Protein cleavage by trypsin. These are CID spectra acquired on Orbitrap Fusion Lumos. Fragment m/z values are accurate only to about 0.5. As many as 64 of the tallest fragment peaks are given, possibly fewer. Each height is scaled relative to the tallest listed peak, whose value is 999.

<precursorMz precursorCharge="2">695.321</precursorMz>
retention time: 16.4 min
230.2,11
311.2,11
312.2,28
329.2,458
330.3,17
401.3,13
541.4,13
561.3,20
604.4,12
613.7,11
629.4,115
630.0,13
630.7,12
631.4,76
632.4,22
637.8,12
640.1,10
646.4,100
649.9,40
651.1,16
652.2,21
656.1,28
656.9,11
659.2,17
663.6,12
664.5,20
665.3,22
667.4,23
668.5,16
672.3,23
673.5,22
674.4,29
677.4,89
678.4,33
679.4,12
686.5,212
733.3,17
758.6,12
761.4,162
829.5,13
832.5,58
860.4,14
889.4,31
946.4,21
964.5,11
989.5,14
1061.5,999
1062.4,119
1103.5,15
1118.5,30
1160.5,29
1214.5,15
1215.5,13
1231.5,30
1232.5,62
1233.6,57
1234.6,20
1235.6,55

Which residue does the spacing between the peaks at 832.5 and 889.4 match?
The spacing of 56.9 matches glycine (G), whose residue mass is 57.0.

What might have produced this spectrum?
(+229.16)-GGGC(+57.02)AEAGGDGPR (confidence 0.99)

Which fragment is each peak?
- 312.2: y3-NH3
- 329.2: y3
- 629.4: y7
- 632.4: b5
- 686.5: precursor-H2O^2
- 761.4: b6
- 832.5: b7
- 889.4: b8
- 946.4: b9
- 1061.5: b10
- 1062.4: b10 iso1
- 1118.5: b11

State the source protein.
Zinc finger protein 316 (ZNF316, A6NFI3), residues 506 to 518.

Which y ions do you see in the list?
y3 and y7.